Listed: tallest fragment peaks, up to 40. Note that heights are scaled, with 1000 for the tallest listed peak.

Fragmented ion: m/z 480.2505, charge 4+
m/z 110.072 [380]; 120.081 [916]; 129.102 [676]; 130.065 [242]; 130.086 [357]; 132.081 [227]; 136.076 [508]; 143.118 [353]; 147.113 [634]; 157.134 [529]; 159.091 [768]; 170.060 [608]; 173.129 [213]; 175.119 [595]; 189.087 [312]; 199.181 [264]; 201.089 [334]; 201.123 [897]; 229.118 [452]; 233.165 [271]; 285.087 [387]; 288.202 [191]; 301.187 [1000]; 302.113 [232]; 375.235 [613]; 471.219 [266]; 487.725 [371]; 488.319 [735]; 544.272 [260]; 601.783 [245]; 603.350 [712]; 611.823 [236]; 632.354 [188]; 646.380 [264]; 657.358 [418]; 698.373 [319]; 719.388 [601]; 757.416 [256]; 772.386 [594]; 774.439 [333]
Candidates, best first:
- VEPSHQHSVSNIDLSLR [0.90]
PTMs: none
Formula: C81H132N26O28
Precursor error: +1.3 ppm
Share of listed intensity explained: 33%
Backbone bonds with an ion: 7 of 16
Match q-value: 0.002
Neutral mass: 1916.973 Da
Order not shown by the fragments: V1-E2, P3-N11
Peaks accounted for: immonium H (110.072); y1 (175.119); a2 (201.123); b2 (229.118); y2 (288.202); y3 (375.235); y4 (488.319); b15(3+) (544.272); b11(2+) (601.783); y5 (603.350); y11-18(2+) (611.823); b14(2+) (772.386)

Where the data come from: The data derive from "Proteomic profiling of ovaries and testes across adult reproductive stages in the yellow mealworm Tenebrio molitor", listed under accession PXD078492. Biological source: Tenebrio molitor. The sample: material: ovary; time: 1 days post-eclosion. Peptides were generated by digestion with trypsin. Instrument = Q Exactive HF; fragmentation = HCD.